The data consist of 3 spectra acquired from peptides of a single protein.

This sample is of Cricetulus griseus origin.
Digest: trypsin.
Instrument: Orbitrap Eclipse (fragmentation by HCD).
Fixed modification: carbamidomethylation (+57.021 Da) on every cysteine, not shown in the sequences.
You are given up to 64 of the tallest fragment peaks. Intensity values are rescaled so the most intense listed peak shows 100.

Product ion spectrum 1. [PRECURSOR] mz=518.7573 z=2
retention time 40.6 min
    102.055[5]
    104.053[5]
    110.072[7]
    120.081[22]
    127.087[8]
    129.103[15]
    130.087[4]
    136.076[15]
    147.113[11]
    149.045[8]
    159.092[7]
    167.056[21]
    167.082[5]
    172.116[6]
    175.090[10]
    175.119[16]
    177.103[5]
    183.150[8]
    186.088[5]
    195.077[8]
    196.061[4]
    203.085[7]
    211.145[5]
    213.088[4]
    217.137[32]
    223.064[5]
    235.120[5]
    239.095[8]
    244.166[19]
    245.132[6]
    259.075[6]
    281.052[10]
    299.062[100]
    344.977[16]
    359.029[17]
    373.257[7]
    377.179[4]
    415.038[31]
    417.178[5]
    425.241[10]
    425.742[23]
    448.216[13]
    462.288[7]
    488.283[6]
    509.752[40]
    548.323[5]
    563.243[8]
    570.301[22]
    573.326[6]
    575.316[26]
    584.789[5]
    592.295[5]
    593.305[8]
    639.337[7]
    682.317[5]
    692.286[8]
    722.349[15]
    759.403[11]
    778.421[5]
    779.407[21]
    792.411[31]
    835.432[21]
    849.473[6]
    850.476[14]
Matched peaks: y1 at 175.119, y3 at 373.257, y4 at 488.283, y5 at 575.316, y7 at 779.407, precursor-H2O++ at 509.752, immonium E at 102.055, immonium F at 120.081
Rank 1: QEGFSDVVR
Estimated confidence: 0.99
Also possible: nothing close

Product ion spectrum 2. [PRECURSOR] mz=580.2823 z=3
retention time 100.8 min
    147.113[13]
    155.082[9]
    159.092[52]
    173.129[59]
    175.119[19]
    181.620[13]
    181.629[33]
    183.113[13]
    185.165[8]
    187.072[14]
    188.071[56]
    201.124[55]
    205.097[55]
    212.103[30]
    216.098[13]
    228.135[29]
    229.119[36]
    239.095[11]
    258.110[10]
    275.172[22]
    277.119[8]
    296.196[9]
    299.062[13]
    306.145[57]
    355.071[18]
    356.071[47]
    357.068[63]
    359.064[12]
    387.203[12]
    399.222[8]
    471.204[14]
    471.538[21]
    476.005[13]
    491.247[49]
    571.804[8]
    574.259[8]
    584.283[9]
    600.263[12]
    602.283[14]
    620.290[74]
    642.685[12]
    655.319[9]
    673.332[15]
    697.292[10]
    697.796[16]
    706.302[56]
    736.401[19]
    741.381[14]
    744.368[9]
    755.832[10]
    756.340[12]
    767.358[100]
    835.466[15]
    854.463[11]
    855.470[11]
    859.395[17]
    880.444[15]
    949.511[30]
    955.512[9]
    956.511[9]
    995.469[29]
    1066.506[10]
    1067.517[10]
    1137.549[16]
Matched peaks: y1 at 147.113, y3 at 275.172, y5 at 491.247, y6 at 620.290, y7 at 767.358, y8 at 880.444, y9 at 995.469, y10 at 1066.506, y11 at 1137.549, b2 at 201.124, b3 at 387.203, b6 at 673.332, b7 at 744.368, b8 at 859.395, b2-H2O at 183.113, b5-H2O at 584.283, b6-H2O at 655.319, a2 at 173.129, internal AAD at 258.110, immonium W at 159.092, y10 M+1 at 1067.517
Rank 1: SLWSQAADLFESEGAK
Estimated confidence: 0.99
Also possible: nothing close

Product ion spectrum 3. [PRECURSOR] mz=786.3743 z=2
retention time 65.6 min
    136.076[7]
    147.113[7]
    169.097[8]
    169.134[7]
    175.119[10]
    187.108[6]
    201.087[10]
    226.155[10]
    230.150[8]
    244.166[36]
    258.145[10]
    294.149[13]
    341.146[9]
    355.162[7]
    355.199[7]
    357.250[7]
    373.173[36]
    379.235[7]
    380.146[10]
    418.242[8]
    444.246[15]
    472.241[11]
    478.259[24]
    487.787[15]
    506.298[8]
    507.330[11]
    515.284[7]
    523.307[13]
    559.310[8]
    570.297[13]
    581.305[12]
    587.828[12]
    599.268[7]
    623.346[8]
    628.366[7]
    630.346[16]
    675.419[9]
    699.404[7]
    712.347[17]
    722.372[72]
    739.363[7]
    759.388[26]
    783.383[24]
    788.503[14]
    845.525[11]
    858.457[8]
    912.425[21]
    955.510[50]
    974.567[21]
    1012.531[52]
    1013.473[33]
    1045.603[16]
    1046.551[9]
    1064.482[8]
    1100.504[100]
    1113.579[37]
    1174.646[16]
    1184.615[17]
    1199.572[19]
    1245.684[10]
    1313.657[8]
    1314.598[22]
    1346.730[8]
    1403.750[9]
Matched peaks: y1 at 175.119, y4 at 418.242, y5 at 581.305, y6 at 712.347, y7 at 783.383, y8 at 912.425, y9 at 1013.473, y10 at 1100.504, y11 at 1199.572, y12 at 1314.598, b3 at 258.145, b4 at 373.173, b5 at 472.241, b4-H2O at 355.162, a3 at 230.150, a5 at 444.246, immonium Y at 136.076
Rank 1: SGIDVSTEAMYAATR
Estimated confidence: 0.99
Also possible: nothing close
Looks chimeric with: KPPLAPALGEAEATGPVEASDLPK (3+), giving y1 at 147.113, b2 at 226.155, y2 at 244.166, y3 at 357.250, b5 at 507.330, y5 at 559.310, y6 at 630.346, b7 at 675.419, y7 at 759.388, b8 at 788.503, b9 at 845.525, y8 at 858.457, y9 at 955.510, b10 at 974.567, y10 at 1012.531, b11 at 1045.603, y11 at 1113.579, b12 at 1174.646, y12 at 1184.615, b13 at 1245.684, y13 at 1313.657, b14 at 1346.730, b15 at 1403.750

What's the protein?
Glutamyl-tRNA(Gln) amidotransferase subunit A, mitochondrial (Qrsl1, G3GXJ1).

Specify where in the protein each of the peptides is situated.
SLWSQAADLFESEGAK (292-307), SGIDVSTEAMYAATR (347-361), QEGFSDVVR (362-370).

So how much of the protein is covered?
Of 523 residues, they cover 40 (8%).